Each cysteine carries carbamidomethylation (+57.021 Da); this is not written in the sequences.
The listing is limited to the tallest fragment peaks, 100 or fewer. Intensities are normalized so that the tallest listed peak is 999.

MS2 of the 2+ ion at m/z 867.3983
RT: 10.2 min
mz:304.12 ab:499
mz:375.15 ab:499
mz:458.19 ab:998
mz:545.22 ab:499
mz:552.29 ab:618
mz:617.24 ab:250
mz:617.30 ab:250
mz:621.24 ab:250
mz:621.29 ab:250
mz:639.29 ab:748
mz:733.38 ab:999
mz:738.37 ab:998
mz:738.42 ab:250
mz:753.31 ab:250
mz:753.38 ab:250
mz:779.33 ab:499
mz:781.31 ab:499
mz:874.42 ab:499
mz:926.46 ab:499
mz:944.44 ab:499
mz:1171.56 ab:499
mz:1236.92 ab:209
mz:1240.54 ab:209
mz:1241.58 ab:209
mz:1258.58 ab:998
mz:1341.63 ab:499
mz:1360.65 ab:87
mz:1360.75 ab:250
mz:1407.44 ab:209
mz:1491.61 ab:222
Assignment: TSDATSGSTSTVSSNFGK
Confidence: fairly high, 90%
Calculated monoisotopic mass: 1732.7752 Da
Error: +4.0 ppm
Share of listed intensity explained: 48%
Precursor neutral mass: 1732.782 Da
Order not fixed by the main ion series: T1-D3, G7-T9, S10-T11, V12-K18
Assignments: 738.37 -> y7; 926.46 -> y9; 1171.56 -> y12; 1258.58 -> y13; 304.12 -> b3; 375.15 -> b4; 621.29 -> y6-H2O; 1241.58 -> y13-NH3; 1341.63 -> y14-H2O; 458.19 -> b5-H2O; 545.22 -> b6-H2O

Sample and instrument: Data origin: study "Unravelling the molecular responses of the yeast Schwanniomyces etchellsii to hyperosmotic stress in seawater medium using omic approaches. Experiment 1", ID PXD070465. Sample conditions: organism: Schwanniomyces etchellsii; strain: CECT 11406; material: yeast cells. The proteins underwent trypsin digestion. For these measurements the instrument was TripleTOF 6600+.